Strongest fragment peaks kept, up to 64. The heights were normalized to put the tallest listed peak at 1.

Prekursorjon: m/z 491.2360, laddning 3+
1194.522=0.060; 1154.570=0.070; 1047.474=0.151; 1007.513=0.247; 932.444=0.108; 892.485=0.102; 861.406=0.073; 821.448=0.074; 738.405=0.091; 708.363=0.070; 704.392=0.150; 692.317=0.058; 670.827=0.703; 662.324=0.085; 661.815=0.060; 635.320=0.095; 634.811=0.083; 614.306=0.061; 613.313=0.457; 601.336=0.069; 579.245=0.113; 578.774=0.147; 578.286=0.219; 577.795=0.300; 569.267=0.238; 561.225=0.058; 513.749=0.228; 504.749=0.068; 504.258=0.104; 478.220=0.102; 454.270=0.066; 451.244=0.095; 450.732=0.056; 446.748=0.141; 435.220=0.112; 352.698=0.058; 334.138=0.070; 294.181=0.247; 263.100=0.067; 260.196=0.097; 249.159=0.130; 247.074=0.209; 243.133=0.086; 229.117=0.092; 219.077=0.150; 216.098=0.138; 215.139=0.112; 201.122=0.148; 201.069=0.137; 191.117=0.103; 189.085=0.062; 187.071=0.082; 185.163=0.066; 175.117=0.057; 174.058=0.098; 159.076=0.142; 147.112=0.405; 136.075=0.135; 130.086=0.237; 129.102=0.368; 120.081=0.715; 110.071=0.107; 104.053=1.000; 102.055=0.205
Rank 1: MDAFDAIREEFK
Estimated confidence: near certain, 99%
Molecular formula: C65H98N16O21S
Precursor mass error: +3.3 ppm
Intensity explained: 59%
Bond coverage: 9 of 11
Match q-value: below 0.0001
Protein match: Polyribonucleotide nucleotidyltransferase (pnp, A0A6N2RIY3)
Residues: 271-282
Protein's organism: Bacteroides intestinalis
Stretches of unproven order: R8-E10
Assigned peaks: Imm-E at 102.055; Imm-M at 104.053; Imm-F at 120.081; y(1)-H2O+ at 129.102; y(1)-NH3+ at 130.086; y(1)+ at 147.112; internal-DA-CO at 159.076; internal-DA at 187.071; a(2)+ at 219.077; b(2)+ at 247.074; internal-FD at 263.100; y(2)+ at 294.181; internal-DAF at 334.138; y(7)++ at 446.748; y(8)++ at 504.258; y(9)++ at 577.795; y(10)++ at 613.313; y(11)-H2O++ at 661.815; y(11)++ at 670.827; y(5)+ at 708.363; y(6)+ at 821.448; y(7)+ at 892.485; y(8)+ at 1007.513

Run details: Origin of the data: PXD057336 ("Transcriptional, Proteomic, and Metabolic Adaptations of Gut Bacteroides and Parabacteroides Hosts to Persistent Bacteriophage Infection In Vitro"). Protease: trypsin. Instrument used: Orbitrap Exploris 480. Fragmentation used: HCD.